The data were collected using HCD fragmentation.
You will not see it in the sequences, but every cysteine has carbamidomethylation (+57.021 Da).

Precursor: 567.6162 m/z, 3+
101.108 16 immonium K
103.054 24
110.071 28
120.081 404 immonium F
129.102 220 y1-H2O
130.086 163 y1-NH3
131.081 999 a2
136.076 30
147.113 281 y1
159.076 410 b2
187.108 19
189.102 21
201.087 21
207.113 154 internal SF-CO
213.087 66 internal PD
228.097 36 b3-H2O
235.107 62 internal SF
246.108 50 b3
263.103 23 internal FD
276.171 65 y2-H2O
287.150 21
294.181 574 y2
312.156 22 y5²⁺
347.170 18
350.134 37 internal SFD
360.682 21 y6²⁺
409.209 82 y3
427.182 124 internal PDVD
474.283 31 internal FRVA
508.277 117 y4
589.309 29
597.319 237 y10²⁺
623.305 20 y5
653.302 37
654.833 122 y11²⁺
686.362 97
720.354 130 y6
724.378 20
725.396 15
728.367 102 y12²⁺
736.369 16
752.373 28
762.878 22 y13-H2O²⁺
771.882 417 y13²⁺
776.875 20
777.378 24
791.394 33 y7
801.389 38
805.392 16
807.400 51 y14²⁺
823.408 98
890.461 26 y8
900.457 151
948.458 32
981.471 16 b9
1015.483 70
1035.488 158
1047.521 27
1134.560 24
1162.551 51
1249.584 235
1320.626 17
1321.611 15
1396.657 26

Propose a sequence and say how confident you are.
SASFDFRVAPDVDFK
Assignment confidence: high, 99%
Runners-up: -

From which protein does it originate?
Aminoacylase-1 (ACY1, Q03154), residues 270 to 284.

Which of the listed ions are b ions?
b2, b3 and b9.